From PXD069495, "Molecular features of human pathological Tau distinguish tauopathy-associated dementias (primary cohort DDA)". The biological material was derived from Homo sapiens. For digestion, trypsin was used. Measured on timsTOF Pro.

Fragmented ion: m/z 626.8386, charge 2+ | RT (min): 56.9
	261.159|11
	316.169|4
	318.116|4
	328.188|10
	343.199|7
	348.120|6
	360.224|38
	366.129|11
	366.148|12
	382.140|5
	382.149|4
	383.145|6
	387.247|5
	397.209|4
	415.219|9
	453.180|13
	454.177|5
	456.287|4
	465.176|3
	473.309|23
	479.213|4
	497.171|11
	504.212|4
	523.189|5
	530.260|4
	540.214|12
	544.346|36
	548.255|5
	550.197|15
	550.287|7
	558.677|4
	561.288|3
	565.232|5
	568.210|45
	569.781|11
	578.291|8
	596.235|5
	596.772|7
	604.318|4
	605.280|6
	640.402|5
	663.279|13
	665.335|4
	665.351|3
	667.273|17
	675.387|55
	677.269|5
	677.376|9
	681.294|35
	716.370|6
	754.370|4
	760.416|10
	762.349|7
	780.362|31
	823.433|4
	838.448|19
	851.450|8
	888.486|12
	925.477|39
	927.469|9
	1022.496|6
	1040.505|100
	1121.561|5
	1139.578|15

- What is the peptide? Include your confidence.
  LVDSYMAIVNK (99%)

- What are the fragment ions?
  261.16: y(2), 360.22: y(3), 473.31: y(4), 544.35: y(5), 675.39: y(6), 838.45: y(7), 925.48: y(8), 1040.51: y(9), 1139.58: y(10), 328.19: b(3), 415.22: b(4), 780.36: b(7), 343.20: y(3)-NH3, 456.29: y(4)-NH3, 1022.50: y(9)-H2O, 1121.56: y(10)-H2O, 561.29: y(10)-H2O 2+, 397.21: b(4)-H2O, 762.35: b(7)-H2O, 316.17: internal MAI, 348.12: internal DSY-H2O, 366.13: internal DSY, 366.15: internal YMA, 453.18: internal SYMA, 497.17: internal DSYM